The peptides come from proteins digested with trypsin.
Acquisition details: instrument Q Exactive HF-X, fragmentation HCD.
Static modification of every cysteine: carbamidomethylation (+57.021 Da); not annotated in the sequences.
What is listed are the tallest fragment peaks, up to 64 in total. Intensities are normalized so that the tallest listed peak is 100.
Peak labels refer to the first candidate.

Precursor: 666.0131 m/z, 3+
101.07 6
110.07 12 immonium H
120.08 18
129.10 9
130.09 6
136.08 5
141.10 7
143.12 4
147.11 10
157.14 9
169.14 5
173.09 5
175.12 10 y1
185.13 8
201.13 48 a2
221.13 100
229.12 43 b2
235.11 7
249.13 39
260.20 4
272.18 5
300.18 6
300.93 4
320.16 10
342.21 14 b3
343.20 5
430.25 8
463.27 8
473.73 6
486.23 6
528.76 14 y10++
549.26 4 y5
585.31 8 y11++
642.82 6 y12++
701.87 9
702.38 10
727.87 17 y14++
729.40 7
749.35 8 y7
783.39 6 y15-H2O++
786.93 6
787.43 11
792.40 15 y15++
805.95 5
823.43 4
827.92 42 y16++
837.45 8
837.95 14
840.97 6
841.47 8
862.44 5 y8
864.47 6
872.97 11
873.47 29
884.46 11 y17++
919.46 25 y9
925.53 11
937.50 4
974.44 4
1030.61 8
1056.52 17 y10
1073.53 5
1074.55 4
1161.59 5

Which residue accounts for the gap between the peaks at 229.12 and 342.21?
A difference of 113.09 is observed; it matches leucine or isoleucine (L/I), residue mass 113.08.

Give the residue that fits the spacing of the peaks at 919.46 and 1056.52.
That is a gap of 137.06, so it matches histidine (H) (residue mass 137.06).

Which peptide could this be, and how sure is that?
DLIAEGIDIHGLAESTADR, 99%

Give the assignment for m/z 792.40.
The peak at m/z 792.40 belongs to y15++, i.e. the last 15 residues (EGIDIHGLAESTADR), charge 2+.

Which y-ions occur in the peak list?
y1, y5, y7, y8, y9, y10, y11, y12, y14, y15, y16 and y17.